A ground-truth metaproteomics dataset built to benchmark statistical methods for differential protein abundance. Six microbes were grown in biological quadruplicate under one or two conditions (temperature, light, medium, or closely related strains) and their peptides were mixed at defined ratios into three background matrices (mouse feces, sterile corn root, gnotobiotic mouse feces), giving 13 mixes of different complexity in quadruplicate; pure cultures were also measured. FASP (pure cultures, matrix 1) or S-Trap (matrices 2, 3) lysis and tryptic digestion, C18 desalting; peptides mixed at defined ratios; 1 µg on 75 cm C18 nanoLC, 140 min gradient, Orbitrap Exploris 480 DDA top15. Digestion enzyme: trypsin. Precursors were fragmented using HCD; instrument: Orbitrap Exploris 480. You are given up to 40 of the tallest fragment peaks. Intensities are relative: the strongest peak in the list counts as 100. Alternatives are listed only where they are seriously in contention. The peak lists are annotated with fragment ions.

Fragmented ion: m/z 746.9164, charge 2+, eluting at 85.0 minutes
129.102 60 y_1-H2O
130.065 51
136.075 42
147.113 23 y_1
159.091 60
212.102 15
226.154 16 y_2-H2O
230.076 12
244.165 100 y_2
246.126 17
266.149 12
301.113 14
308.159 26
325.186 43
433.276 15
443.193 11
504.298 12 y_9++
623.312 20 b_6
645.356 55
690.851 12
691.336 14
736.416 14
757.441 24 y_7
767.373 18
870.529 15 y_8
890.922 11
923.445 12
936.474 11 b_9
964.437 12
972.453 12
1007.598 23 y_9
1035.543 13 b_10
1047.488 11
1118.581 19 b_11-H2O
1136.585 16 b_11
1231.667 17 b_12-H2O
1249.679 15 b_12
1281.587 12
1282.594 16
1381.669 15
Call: IGDSIHIAEVTLPK (prob. 0.90)
PTMs: none; Formula: C67H113N17O21; Mass error: -7.7 ppm; Matched intensity: 42%; Cleavages seen: 8 of 13; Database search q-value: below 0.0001; Residues the ladder does not order: I1-I5, A8-E9
Looks chimeric with: NPIPPTM(+15.99)WSYNDAVVDDKYDPDASKK (4+, m/z 746.35): b_2 at 212.102, b_3 at 325.186, y_4 at 433.276, y_6 at 645.356, b_7 at 767.373, y_8 at 923.445, y_11 at 1281.587